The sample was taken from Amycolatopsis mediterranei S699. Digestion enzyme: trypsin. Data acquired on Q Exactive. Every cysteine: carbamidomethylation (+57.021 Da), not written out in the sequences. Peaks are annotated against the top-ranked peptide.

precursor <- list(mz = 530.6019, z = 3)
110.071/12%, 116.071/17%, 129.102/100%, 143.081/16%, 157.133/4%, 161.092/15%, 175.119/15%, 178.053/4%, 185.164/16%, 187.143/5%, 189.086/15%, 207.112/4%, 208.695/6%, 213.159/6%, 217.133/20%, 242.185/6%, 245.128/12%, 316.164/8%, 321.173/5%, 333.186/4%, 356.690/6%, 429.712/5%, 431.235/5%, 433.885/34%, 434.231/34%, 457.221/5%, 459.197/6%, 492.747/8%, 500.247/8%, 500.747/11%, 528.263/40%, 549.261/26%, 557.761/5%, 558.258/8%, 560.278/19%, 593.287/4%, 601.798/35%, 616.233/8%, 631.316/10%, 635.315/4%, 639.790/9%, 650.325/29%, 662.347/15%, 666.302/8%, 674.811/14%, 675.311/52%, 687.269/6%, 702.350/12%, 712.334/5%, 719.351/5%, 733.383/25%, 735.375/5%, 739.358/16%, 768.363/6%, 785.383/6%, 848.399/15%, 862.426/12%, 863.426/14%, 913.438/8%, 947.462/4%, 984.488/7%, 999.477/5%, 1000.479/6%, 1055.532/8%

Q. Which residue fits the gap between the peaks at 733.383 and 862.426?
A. A residue mass of 129.043, that of glutamate (E), matches the observed gap of 129.043.

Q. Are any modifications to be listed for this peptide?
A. None.

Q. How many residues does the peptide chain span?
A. 14 amino acid residues.

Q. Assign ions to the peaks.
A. 434.231: y4 | 549.261: y5 | 733.383: y7 | 662.347: y6 | 175.119: y1 | 674.811: y12²⁺ | 110.071: H immonium | 862.426: y8 | 316.164: y3-NH3 | 500.247: y9²⁺ | 666.302: y12-NH3²⁺ | 242.185: b2 | 557.761: y10²⁺ | 999.477: y9 | 333.186: y3

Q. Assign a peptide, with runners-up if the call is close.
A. LKAYDHEAIDTSAR
Estimated probability: 99%